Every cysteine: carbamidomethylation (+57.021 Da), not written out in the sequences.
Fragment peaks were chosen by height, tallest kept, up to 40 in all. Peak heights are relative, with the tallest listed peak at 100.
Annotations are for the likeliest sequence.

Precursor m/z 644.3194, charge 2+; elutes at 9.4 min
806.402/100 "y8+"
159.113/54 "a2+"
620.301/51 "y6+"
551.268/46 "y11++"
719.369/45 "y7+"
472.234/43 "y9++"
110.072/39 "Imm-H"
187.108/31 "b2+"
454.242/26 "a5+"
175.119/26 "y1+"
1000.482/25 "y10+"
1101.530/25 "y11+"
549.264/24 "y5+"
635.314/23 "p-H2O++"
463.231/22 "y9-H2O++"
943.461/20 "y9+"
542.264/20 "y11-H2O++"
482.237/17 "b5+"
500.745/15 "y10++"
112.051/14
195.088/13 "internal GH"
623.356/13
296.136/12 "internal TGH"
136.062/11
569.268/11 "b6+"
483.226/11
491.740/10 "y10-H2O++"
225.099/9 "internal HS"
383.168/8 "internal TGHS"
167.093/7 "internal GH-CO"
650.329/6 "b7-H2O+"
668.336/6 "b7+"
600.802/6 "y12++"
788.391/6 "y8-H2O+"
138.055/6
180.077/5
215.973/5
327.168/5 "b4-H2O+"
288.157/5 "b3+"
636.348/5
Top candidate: SVTGHSVAGSTER (confidence 99%)
Molecular formula: C51H86N18O21
Calculated monoisotopic mass: 1286.6215 Da
Intensity explained: 92%
Residues the ladder does not order: G9-E12

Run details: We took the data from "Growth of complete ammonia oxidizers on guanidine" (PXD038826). The sample comes from Candidatus Nitrospira inopinata. Proteins were proteolysed with trypsin. Acquired on Q Exactive HF with HCD.